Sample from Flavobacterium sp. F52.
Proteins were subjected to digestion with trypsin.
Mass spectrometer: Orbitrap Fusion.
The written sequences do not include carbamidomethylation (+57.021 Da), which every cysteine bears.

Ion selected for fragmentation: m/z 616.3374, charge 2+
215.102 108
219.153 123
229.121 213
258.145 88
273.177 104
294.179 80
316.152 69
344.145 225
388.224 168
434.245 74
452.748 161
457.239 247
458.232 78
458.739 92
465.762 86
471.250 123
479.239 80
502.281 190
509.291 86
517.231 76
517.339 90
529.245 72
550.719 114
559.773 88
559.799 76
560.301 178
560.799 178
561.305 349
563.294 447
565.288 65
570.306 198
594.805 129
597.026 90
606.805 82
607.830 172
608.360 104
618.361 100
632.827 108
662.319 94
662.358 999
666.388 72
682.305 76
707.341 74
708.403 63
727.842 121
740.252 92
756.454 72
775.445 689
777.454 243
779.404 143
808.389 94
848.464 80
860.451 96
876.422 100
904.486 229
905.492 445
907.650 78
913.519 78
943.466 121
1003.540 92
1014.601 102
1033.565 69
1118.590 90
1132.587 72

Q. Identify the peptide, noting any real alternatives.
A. LDVELVEMKR
ID confidence: 99%

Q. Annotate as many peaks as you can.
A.
  229.12 b(2)
  344.15 DVE internal
  388.22 y(6) 2+
  434.25 y(3)
  452.75 y(7) 2+
  502.28 y(8) 2+
  559.80 y(9) 2+
  563.29 y(4)
  570.31 b(5)
  607.83 precursor-NH3 2+
  662.36 y(5)
  775.45 y(6)
  904.49 y(7)
  1003.54 y(8)
  1118.59 y(9)

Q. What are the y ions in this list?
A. y3, y4, y5, y6, y7, y8 and y9.

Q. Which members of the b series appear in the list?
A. b2 and b5.

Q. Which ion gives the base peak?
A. At m/z 662.358: y(5), corresponding to the last 5 residues (VEMKR), charge 1+.

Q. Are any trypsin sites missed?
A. Count: 1. Location: after K9.